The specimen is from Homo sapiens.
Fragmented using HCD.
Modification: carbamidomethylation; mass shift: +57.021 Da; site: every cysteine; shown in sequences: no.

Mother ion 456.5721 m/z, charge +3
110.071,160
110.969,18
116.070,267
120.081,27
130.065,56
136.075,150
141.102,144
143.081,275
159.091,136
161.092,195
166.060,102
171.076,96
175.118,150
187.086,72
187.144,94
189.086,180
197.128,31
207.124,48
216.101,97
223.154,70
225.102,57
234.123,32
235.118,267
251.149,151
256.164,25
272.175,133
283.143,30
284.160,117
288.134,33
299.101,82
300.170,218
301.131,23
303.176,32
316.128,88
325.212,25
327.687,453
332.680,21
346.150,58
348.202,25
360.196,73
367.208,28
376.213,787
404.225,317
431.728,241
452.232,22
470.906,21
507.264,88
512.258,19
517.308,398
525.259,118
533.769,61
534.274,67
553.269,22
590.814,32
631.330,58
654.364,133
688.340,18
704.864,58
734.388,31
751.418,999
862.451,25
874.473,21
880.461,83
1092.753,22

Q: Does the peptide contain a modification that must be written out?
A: No.

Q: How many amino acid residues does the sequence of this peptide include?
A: Peptide length = 11 residues.

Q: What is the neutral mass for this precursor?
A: 1366.694 Da, obtained as 3 × (m/z − 1.00728).

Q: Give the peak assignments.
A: 110.071: immonium H | 159.091: immonium W | 161.092: a2 | 171.076: b2-18 | 175.118: y1 | 189.086: b2 | 207.124: int. PH-28 | 223.154: int. HI-28 | 235.118: int. PH | 251.149: int. HI | 272.175: int. LW-28 | 284.160: b3-18 | 288.134: int. WE-28 | 300.170: int. LW | 303.176: y2 | 316.128: int. WE | 327.687: y5^2 | 348.202: int. PHI | 367.208: y6-18^2 | 376.213: y6^2 | 404.225: y3 | 431.728: y7-18^2 | 517.308: y4 | 525.259: y8-17^2 | 533.769: y8^2 | 534.274: y8^2+i | 654.364: y5 | 734.388: y6-17 | 751.418: y6 | 862.451: y7-18 | 880.461: y7

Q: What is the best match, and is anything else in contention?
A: STLWEPHITQR, probability 99%

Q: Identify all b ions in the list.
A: b2.